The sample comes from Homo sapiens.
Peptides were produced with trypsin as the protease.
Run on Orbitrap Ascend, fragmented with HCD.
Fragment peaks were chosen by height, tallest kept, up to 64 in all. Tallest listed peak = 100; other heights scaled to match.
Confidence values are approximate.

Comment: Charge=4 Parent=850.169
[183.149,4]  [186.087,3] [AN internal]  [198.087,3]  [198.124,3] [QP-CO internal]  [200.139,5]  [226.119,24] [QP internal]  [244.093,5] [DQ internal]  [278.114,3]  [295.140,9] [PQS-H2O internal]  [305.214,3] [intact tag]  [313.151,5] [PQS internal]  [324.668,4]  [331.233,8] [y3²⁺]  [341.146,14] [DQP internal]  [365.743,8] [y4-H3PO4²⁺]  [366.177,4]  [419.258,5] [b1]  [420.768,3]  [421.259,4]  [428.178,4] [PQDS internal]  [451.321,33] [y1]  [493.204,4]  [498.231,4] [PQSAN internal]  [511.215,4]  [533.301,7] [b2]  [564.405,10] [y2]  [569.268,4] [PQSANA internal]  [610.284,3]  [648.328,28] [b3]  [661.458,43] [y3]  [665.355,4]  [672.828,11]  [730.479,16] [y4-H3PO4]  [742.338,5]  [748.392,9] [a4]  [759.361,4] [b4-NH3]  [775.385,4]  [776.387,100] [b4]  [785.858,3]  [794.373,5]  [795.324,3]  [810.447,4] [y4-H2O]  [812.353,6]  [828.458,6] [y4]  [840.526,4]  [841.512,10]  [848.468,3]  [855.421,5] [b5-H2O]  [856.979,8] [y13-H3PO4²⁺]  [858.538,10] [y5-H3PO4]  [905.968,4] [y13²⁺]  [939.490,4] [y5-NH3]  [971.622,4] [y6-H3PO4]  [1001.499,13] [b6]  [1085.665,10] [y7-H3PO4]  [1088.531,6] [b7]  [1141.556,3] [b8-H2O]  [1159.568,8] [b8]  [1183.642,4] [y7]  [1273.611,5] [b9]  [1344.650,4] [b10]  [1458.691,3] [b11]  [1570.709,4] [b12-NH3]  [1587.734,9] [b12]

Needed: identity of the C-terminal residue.
Lysine, K.

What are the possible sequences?
(tmtpro)-NNDQPQSANANEPQDSTVNLQS(ph)PLK(tmtpro)
P(correct): 0.99

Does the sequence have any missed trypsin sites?
Zero missed sites.

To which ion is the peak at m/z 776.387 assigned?
That's b4 at m/z 776.387, in other words the first 4 residues (NNDQ), charge 1+.

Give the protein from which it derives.
Zinc finger E-box-binding homeobox 1 (ZEB1, P37275), residues 658 to 682.

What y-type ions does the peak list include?
y1, y2, y3, y4, y7 and y13.